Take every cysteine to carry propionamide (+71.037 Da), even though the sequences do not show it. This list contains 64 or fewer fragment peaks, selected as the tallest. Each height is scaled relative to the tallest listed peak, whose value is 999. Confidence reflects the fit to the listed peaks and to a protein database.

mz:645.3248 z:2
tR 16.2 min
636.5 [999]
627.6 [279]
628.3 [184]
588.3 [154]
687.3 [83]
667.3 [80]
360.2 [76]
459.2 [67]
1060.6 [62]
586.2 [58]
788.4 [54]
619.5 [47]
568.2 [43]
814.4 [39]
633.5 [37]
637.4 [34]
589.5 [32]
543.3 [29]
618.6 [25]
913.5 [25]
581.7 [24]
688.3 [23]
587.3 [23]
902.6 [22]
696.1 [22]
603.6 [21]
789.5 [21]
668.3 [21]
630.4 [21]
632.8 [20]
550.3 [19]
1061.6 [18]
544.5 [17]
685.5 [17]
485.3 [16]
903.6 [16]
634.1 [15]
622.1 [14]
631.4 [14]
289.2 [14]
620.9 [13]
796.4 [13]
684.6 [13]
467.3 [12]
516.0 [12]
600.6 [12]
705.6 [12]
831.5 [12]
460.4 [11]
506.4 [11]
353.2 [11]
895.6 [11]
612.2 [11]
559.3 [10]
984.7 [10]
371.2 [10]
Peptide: QTGTNTVEVANR
Reliability: 99%
PTMs: none
Chemical formula: C51H88N18O21
Explained intensity: 56%
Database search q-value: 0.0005
Neutral mass: 1288.635 Da
Order not shown by the fragments: Q1-T2, G3-N5, V9-R12
Explained peaks: 459.2 y4, 460.4 y4+i, 586.2 b6-NH3, 587.3 b6-NH3+i, 588.3 y5, 589.5 y5+i, 636.5 prec-H2O²⁺, 687.3 y6, 688.3 y6+i, 788.4 y7, 789.5 y7+i, 814.4 b8-NH3, 913.5 b9-NH3, 1060.6 y10, 1061.6 y10+i

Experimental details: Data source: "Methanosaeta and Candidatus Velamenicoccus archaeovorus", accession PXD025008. Sample details: run type: fraction series; organism: Methanosaeta and Candidatus Velamenicoccus archaeovorus (enrichment culture); material: cells; medium: methanogenic medium with limonene as carbon source; fraction: gel slice 01. The proteins underwent trypsin digestion. Instrument: LTQ Orbitrap Velos (fragmentation by CID). Expect fragment mass errors of up to 0.5 m/z.